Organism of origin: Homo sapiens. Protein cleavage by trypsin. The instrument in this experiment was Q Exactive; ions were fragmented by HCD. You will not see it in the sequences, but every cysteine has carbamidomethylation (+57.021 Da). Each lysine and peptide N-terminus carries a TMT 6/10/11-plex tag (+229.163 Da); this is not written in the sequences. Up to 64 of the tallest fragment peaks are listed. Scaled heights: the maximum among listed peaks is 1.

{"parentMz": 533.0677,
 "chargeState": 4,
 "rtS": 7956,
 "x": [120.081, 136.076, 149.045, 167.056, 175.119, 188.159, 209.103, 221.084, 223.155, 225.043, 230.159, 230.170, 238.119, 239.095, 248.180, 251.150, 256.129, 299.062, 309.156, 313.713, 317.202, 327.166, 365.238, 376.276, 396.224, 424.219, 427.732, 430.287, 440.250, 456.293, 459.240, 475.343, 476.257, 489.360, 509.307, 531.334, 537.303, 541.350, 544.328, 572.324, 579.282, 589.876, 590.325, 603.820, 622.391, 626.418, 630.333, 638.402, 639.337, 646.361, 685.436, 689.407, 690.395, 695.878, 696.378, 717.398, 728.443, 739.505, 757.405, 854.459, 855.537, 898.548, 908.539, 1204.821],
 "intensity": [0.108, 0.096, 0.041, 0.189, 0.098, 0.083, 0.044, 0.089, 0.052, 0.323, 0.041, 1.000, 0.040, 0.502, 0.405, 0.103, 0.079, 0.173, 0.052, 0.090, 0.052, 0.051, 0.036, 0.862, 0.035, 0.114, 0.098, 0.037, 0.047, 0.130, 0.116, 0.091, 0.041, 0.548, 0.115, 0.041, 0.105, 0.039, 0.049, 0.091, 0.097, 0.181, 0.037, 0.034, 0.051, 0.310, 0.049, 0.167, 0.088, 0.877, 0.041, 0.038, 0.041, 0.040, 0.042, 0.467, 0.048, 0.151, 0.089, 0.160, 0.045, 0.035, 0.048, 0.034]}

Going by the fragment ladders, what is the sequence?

In neutral form, the 4+ precursor at m/z 533.0677 has a mass of 2128.242 Da.

From the C-terminus, the y series, with water plus one proton (19.018) as its origin:
y1 376.276: +357.258 = K(+229.16)
y2 489.360: +113.084 = L/I
y3 626.418: +137.058 = H
y4 739.505: +113.087 = L/I
Going from the last y ion to the whole peptide (MH+): 1389.74 = a stretch that the mass alone does not identify

Reading from the N-terminal end, the b series starts at a proton (1.007):
b1 317.202: +316.195 = S with the terminal +229.16
b2 430.287: +113.085 = L/I
b3 531.334: +101.047 = T
b4 646.361: +115.027 = D
b5 717.398: +71.037 = A
b6 854.459: +137.061 = H

Between the cleavages of b 854.459 and y 739.505, by the precursor mass: 536.29 = a stretch that the mass alone does not identify

Putting the steps together: SLTDAH[gap 536.29]LHLK. This is not a full sequence. Mass does not tell L from I, so L stands for either.

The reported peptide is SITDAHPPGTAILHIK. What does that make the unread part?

Gap 536.29 -> PPGTAI (536.296)
Whole peptide: calculated 2128.241 Da, measured 2128.242.

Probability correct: 99%
Peak labels:
376.276: y1 +K
489.360: y2 +I
626.418: y3 +H
313.713: y3²⁺
739.505: y4 +L
541.350: y8²⁺
589.876: y9²⁺ +P
638.402: y10²⁺ +P
317.202: b1 +S
430.287: b2 +I
531.334: b3 +T
646.361: b4 +D
717.398: b5 +A
854.459: b6 +H
427.732: b6²⁺
476.257: b7²⁺ +P
603.820: b10²⁺ +PGT
639.337: b11²⁺ +A
695.878: b12²⁺ +I
630.333: b11-H2O²⁺
689.407: a5
209.103: int. AH
223.155: int. LH-CO
238.119: int. PGT-H2O
251.150: int. LH
256.129: int. PGT
327.166: int. PGTA
424.219: int. PPGTA
440.250: int. PGTAI
537.303: int. PPGTAI
230.170: whole tag
696.378: b12²⁺+i